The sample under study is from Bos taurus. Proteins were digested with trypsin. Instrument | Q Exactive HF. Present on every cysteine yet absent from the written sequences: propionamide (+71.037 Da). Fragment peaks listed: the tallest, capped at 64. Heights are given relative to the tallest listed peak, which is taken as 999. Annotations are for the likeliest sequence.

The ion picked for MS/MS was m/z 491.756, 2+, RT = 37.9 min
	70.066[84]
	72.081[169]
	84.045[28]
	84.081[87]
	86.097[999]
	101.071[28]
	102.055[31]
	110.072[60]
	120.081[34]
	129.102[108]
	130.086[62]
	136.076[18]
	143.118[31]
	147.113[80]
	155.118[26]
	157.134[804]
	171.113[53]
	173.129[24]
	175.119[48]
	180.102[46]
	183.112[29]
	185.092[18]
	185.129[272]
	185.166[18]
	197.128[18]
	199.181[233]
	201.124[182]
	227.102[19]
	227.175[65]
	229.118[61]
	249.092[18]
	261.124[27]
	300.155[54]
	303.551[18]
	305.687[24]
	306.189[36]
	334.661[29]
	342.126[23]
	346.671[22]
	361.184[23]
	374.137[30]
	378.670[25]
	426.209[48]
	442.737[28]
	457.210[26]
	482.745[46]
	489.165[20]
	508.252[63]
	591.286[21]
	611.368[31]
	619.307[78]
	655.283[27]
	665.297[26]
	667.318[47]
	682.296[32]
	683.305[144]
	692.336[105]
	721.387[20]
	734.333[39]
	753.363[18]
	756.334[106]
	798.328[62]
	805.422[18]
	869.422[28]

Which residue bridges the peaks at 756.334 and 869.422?
A difference of 113.088 is observed; it matches leucine or isoleucine (L/I), residue mass 113.084.

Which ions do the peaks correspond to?
84.045 imm. E-18
86.097 imm. L/I
102.055 imm. E
120.081 imm. F
175.119 y1
199.181 a2
227.175 b2
346.671 y6-64(2+)
361.184 y3
378.670 y6(2+)
426.209 y7-18(2+)
482.745 parent-18(2+)
508.252 y4
591.286 y5-64
655.283 y5
692.336 y6-64
756.334 y6
805.422 y7-64
869.422 y7

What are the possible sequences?
1. ILTM(ox)FGER - 99%

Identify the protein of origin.
GTPase, IMAP family member 4 (GIMAP4, A0AAF6DMA5), residues 172 to 179 (not unique: other genes encoding it, 1).

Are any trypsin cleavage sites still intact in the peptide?
There are none.